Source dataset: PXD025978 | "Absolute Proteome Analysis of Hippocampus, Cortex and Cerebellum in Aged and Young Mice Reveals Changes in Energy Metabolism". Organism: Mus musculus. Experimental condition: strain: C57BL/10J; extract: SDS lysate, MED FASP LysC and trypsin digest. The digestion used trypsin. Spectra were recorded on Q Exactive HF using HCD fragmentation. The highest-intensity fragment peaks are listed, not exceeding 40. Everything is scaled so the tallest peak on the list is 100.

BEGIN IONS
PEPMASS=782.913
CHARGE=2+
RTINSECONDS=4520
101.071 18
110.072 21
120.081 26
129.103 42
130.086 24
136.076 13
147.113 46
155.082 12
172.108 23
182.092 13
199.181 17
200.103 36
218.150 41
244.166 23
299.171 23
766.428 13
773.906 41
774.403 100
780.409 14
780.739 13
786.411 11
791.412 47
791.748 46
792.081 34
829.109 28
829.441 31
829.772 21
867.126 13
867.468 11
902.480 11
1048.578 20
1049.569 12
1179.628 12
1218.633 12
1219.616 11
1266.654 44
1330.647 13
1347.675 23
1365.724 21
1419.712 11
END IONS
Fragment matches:
  147.113 y1
  218.150 y2
  1048.578 y9
  1179.628 y10
  1266.654 y11
  1365.724 y12
  200.103 b2
  299.171 b3
  1218.633 b11
  1347.675 b12
  129.103 y1-H2O
  130.086 y1-NH3
  182.092 b2-H2O
  1330.647 b12-NH3
  101.071 a1
  172.108 a2
  773.906 prec-H2O 2+
  774.403 prec-NH3 2+
  120.081 immonium F
Matches:
1) QAVSMFVRAVEEAK [99%]
Mods: none
Chemical formula: C68H113N19O21S
Theoretical neutral mass: 1563.8079 Da
Share of listed intensity explained: 58%
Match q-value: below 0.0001
Observed mass: 1563.811 Da
Order taken from the database: Q1-A2, F6-E11